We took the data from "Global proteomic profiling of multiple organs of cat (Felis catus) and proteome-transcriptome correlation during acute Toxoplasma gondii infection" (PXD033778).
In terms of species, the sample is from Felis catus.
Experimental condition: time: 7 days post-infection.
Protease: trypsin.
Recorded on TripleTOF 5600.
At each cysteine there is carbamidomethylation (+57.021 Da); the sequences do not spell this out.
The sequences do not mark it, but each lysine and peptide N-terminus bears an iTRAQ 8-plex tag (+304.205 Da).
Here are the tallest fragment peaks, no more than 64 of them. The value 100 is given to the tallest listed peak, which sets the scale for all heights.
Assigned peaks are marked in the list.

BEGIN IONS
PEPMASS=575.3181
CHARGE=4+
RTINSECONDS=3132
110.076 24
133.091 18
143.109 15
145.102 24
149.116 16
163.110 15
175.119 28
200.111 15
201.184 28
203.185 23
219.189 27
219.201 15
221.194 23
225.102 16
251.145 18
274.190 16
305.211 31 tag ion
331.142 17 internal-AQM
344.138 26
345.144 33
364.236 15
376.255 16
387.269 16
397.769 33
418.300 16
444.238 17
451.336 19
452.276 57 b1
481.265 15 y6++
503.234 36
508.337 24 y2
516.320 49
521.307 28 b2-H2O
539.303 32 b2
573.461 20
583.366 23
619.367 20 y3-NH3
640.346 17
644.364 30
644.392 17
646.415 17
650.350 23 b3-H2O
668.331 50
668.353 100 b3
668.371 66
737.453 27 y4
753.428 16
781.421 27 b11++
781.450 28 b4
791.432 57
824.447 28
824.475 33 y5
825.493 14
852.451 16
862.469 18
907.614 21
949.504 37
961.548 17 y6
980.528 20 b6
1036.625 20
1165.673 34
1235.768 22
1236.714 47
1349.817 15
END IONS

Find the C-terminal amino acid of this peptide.
K = lysine.

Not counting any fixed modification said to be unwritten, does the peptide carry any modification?
No, there is none to report.

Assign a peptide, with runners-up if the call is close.
FSELAQMLIHSTQGK
Estimated confidence: firm, 99%